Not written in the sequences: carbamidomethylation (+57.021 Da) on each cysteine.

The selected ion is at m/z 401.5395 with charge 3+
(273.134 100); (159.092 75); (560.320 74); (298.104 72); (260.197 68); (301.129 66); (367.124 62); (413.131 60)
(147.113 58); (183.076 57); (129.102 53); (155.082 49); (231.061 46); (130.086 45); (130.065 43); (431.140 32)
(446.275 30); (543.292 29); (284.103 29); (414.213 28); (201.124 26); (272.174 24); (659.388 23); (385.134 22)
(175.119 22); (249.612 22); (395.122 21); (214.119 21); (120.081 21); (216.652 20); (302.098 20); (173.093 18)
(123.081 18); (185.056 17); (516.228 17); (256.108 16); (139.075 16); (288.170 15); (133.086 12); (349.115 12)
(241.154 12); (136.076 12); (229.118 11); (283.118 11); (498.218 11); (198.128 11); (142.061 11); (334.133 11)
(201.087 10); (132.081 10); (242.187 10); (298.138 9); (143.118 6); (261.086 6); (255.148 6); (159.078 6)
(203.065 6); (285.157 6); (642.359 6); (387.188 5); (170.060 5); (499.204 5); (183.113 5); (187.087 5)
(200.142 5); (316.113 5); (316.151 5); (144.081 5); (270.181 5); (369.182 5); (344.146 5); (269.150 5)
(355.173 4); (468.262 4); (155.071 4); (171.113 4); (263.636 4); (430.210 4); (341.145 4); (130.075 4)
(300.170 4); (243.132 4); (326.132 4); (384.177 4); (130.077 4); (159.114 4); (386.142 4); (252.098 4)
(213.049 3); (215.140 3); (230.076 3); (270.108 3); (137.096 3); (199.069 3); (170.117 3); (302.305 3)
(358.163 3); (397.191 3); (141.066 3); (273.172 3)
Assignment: EADDIVNWLK
Est. probability: 0.99
PTMs: none | Mass error: -1.0 ppm | Intensity explained: 43% | Cleavages seen: 8 of 9 | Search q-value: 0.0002 | Protein: Protein disulfide-isomerase (P4hb, P09103) | Location: 123-132 | Measured neutral mass: 1201.597 Da | Stretches of unproven order: E1-A2
Identified fragments: y1-H2O (129.102); y1-NH3 (130.086); y1 (147.113); imm(W) (159.092); a2 (173.093); b2-H2O (183.076); b2 (201.087); y2-H2O (242.187); y2 (260.197); b3-H2O (298.104); int ADD (302.098); b3 (316.113); int DDI (344.146); b4-H2O (413.131); int NWL (414.213); b4 (431.140); y3 (446.275); y4-NH3 (543.292); y4 (560.320); y5-NH3 (642.359); y5 (659.388)

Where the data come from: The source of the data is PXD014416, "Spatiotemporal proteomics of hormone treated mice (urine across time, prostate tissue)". The sample was prepared from Mus musculus. Sample details: material: prostate; treatment: untreated; time: 8 weeks. Digestion protease: trypsin. Which instrument and fragmentation? Q Exactive and HCD.